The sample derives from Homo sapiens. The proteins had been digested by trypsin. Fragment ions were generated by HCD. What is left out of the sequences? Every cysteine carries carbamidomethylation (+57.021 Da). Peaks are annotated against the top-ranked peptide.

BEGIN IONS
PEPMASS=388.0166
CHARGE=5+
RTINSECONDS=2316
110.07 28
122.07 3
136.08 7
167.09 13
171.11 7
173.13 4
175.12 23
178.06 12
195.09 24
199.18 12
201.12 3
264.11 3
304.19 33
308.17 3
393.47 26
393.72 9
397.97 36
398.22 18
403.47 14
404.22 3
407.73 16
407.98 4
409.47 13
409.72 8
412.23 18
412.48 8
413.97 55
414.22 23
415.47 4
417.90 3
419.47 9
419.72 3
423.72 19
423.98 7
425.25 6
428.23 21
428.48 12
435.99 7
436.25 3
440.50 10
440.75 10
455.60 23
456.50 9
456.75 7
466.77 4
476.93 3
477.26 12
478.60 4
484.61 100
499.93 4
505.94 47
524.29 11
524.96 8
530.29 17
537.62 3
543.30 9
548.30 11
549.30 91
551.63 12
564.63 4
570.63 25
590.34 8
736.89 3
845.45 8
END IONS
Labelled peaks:
- y1, 175.12
- y4 2+, 304.19
- y6 2+, 425.25
- y10 3+, 476.93
- y11 3+, 505.94
- y12 3+, 551.63
- y13 3+, 570.63
- y3-NH3, 477.26
- y4-NH3, 590.34
- a2, 199.18
- internal-LGH, 308.17
- imm. H, 110.07
- imm. Y, 136.08
ID: LLGHSLRYM[Oxidation]LELYRR, probability 99%
Molecular formula: C87H142N26O22S; Calculated mass: 1935.0513 Da; Precursor mass error: -2.4 ppm; Share of listed intensity explained: 23%; Bond coverage: 7 of 14; Protein's organism: Homo sapiens; Residues the ladder does not order: L6-M9, L10-E11, L12-R14